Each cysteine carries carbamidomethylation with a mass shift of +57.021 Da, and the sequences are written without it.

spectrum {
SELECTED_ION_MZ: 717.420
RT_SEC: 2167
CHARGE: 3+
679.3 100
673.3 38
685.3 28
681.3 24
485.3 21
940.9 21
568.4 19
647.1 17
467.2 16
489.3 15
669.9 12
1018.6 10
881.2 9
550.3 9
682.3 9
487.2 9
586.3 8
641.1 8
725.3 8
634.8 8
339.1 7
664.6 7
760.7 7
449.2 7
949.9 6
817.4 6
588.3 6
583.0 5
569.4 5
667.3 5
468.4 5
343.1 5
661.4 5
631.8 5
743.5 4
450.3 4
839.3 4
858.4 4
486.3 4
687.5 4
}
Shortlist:
1. DTEQIKKAHLKKVLKHHP [high, 99%]
Molecular formula: C97H164N30O25 | Matched intensity: 47% | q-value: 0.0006 | Residues the ladder does not order: D1-Q4, I5-H9, K12-V13, L14-K15, H17-P18
Fragment matches:
* 550.3 = y9 2+
* 583.0 = b10 2+
* 647.1 = b11 2+
* 673.3 = y17-H2O 3+ or b17-H2O 3+
* 679.3 = y17 3+ or b17 3+
* 760.7 = b13 2+
* 839.3 = y14 2+
* 858.4 = y7
* 881.2 = b15 2+
* 940.9 = b16-H2O 2+ or b16-NH3 2+
* 949.9 = b16 2+
* 1018.6 = y17 2+ or b17 2+

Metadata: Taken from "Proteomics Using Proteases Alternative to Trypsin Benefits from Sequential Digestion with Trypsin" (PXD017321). Sample: Schizosaccharomyces pombe OY26. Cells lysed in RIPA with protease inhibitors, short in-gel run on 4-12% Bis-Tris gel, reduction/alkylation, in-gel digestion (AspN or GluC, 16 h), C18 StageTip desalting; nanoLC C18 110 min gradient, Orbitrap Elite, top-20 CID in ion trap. Sample details: strain: oy26; material: whole cell lysate; extract: in-gel digest with AspN. For digestion, Asp-N was used. Measured on LTQ Orbitrap Elite (CID). The fragment scans are low resolution (about ±0.5 m/z).